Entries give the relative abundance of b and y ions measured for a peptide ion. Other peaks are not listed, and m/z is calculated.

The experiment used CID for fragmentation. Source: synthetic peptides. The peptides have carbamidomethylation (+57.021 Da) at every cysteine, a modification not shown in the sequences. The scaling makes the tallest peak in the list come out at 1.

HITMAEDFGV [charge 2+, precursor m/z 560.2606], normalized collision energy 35
175.108 / 0.11 y2
251.150 / 0.01 b2
322.176 / 0.10 y3
342.163 / 0.03 b6(2+)
352.198 / 0.01 b3
399.676 / 0.03 b7(2+)
437.203 / 0.20 y4
473.210 / 0.22 b8(2+)
483.238 / 0.06 b4
501.721 / 1.00 b9(2+)
554.276 / 0.03 b5
566.246 / 0.01 y5
637.283 / 0.04 y6
683.318 / 0.30 b6
768.323 / 0.02 y7
798.345 / 0.31 b7
869.371 / 0.01 y8
945.413 / 0.60 b8
982.455 / 0.01 y9
1002.435 / 0.38 b9

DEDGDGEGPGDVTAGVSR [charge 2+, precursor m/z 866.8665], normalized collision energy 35
245.077 / 0.01 b2
262.151 / 0.07 y2
360.104 / 0.01 b3
361.219 / 0.02 y3
417.125 / 0.02 b4
418.241 / 0.16 y4
431.225 / 0.01 y9(2+)
479.751 / 0.01 y10(2+)
489.278 / 0.15 y5
508.262 / 0.01 y11(2+)
532.152 / 0.13 b5
589.174 / 0.03 b6
590.326 / 0.44 y6
601.294 / 0.01 y13(2+)
658.807 / 0.01 y14(2+)
687.318 / 0.10 y15(2+)
689.394 / 0.21 y7
718.216 / 0.33 b7
744.832 / 0.19 y16(2+)
775.238 / 0.17 b8
804.421 / 0.09 y8
809.353 / 0.04 y17(2+)
861.442 / 0.01 y9
929.312 / 0.02 b10
958.495 / 0.41 y10
1015.517 / 1.00 y11
1044.339 / 0.14 b11
1143.407 / 0.31 b12
1144.559 / 0.12 y12
1201.581 / 0.28 y13
1244.455 / 0.09 b13
1315.492 / 0.13 b14
1316.608 / 0.04 y14
1372.514 / 0.02 b15
1373.629 / 0.02 y15
1471.582 / 0.22 b16
1488.656 / 0.01 y16
1558.614 / 0.04 b17

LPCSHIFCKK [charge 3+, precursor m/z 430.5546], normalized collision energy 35
138.108 / 0.01 y2(2+)
147.113 / 0.02 y1
211.144 / 0.02 b2
218.123 / 0.01 y3(2+)
275.208 / 0.01 y2
291.657 / 0.01 y4(2+)
298.136 / 0.02 b5(2+)
348.199 / 0.06 y5(2+)
354.679 / 0.03 b6(2+)
371.175 / 0.01 b3
416.729 / 0.02 y6(2+)
435.238 / 0.01 y3
458.207 / 0.01 b4
460.245 / 0.02 y7(2+)
508.228 / 0.01 b8(2+)
540.260 / 0.15 y8(2+)
572.276 / 0.07 b9(2+)
582.307 / 0.08 y4
588.786 / 1.00 y9(2+)
595.266 / 0.07 b5
695.391 / 0.01 y5
708.350 / 0.01 b6
832.450 / 0.01 y6
855.418 / 0.01 b7
919.482 / 0.01 y7
1015.449 / 0.01 b8
1079.512 / 0.01 y8

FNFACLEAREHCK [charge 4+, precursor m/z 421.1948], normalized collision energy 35
147.113 / 0.01 y1
154.075 / 0.01 y2(2+)
262.119 / 0.12 b2
267.466 / 0.03 y6(3+)
287.126 / 0.01 y4(2+)
307.143 / 0.01 y2
310.480 / 0.02 y7(3+)
348.175 / 0.06 y8(3+)
365.177 / 0.02 y5(2+)
400.695 / 0.38 y6(2+)
409.187 / 0.10 b3
425.197 / 0.01 y10(3+)
444.202 / 0.02 y3
459.212 / 0.04 b11(3+)
465.217 / 0.65 y7(2+)
474.220 / 1.00 y11(3+)
480.224 / 0.08 b4
512.234 / 0.17 y12(3+)
512.555 / 0.17 b12(3+)
521.759 / 0.68 y8(2+)
555.263 / 0.03 b9(2+)
573.245 / 0.01 y4
601.774 / 0.22 y9(2+)
637.292 / 0.09 y10(2+)
640.255 / 0.11 b5
688.314 / 0.01 b11(2+)
729.346 / 0.01 y5
753.339 / 0.02 b6
800.383 / 0.01 y6
953.419 / 0.01 b8

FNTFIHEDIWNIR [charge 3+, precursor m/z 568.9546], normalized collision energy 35
175.119 / 0.01 y1
262.119 / 0.21 b2
288.203 / 0.02 y2
294.666 / 0.05 y4(2+)
351.208 / 0.02 y5(2+)
363.166 / 0.04 b3
402.246 / 0.11 y3
445.214 / 0.01 b7(2+)
473.243 / 0.02 y7(2+)
502.727 / 0.02 b8(2+)
510.235 / 0.01 b4
541.773 / 0.07 y8(2+)
559.269 / 0.09 b9(2+)
588.325 / 0.24 y4
598.315 / 0.18 y9(2+)
623.319 / 0.01 b5
652.309 / 0.02 b10(2+)
671.849 / 0.23 y10(2+)
701.409 / 0.05 y5
709.330 / 0.01 b11(2+)
722.373 / 1.00 y11(2+)
760.378 / 0.01 b6
765.872 / 0.01 b12(2+)
779.394 / 0.20 y12(2+)
816.436 / 0.03 y6
889.420 / 0.01 b7
945.479 / 0.03 y7
1004.447 / 0.02 b8
1082.538 / 0.01 y8
1117.531 / 0.01 b9

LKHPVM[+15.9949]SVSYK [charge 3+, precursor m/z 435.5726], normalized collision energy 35
147.113 / 0.07 y1
199.108 / 0.01 y3(2+)
242.186 / 0.13 b2
288.187 / 0.28 b5(2+)
292.158 / 0.01 y5(2+)
310.176 / 0.04 y2
361.705 / 0.26 b6(2+)
365.676 / 0.08 y6(2+)
379.245 / 0.15 b3
397.208 / 0.15 y3
405.221 / 0.05 b7(2+)
415.210 / 0.07 y7(2+)
454.755 / 0.09 b8(2+)
463.736 / 0.86 y8(2+)
476.298 / 0.02 b4
496.277 / 0.06 y4
498.271 / 0.07 b9(2+)
532.266 / 1.00 y9(2+)
575.366 / 0.07 b5
579.802 / 0.13 b10(2+)
583.309 / 0.27 y5
722.402 / 0.02 b6
730.344 / 0.35 y6
809.434 / 0.01 b7
829.412 / 0.03 y7
908.502 / 0.01 b8
926.465 / 0.06 y8
995.534 / 0.01 b9

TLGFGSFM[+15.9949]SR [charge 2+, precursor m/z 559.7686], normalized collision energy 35
175.119 / 0.01 y1
215.139 / 0.28 b2
262.151 / 0.04 y2
272.160 / 0.12 b3
322.147 / 0.01 y5(2+)
350.658 / 0.01 y6(2+)
409.186 / 0.05 y3
419.229 / 0.17 b4
424.192 / 0.05 y7(2+)
452.703 / 0.38 y8(2+)
476.250 / 0.04 b5
509.245 / 0.06 y9(2+)
556.255 / 0.01 y4
643.287 / 0.14 y5
700.308 / 0.73 y6
710.351 / 0.01 b7
847.377 / 0.13 y7
857.386 / 0.01 b8
904.398 / 1.00 y8
944.418 / 0.01 b9
1017.482 / 0.01 y9